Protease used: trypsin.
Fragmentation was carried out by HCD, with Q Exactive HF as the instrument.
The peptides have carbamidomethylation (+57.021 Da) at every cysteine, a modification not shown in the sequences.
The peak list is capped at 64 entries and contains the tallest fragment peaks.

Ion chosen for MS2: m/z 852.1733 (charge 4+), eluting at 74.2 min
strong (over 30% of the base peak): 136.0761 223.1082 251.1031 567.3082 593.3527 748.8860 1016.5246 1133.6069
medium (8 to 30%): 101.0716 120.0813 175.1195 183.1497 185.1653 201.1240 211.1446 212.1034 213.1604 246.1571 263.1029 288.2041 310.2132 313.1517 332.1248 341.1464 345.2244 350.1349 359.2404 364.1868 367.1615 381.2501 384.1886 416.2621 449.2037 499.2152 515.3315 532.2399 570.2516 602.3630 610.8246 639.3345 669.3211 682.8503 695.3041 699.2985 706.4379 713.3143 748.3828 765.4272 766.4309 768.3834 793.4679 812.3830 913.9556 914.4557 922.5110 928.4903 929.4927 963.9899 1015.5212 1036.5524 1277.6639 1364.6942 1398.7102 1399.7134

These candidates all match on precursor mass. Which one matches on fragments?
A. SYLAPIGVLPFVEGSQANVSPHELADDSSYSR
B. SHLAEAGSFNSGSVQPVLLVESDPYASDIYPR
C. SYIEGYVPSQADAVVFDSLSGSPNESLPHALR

SYIEGYVPSQADAVVFDSLSGSPNESLPHALR, listed as C.

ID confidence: 0.99
Matched peaks: 101.0716 = imm Q; 120.0813 = imm F; 136.0761 = imm Y; 175.1195 = y1; 183.1497 = internal LP-CO; 201.1240 = internal SL; 211.1446 = internal LP; 212.1034 = internal PN; 223.1082 = a2; 251.1031 = b2; 263.1029 = internal FD; 288.2041 = y2; 313.1517 = internal PSQ; 332.1248 = internal EGY-H2O; 341.1464 = internal PNE; 350.1349 = internal EGY; 359.2404 = y3; 364.1868 = b3; 384.1886 = internal PSQA; 449.2037 = internal EGYV; 499.2152 = internal PSQAD; 532.2399 = b5-H2O; 567.3082 = y10^2; 570.2516 = internal PSQADA; 593.3527 = y5; 610.8246 = y11^2; 639.3345 = y12^2; 682.8503 = y13^2; 695.3041 = b6-H2O; 706.4379 = y6; 713.3143 = b6; 793.4679 = y7; 812.3830 = b7; 913.9556 = y17^2; 914.4557 = y17^2 iso1; 922.5110 = y8; 1036.5524 = y9; 1133.6069 = y10; 1277.6639 = y12; 1364.6942 = y13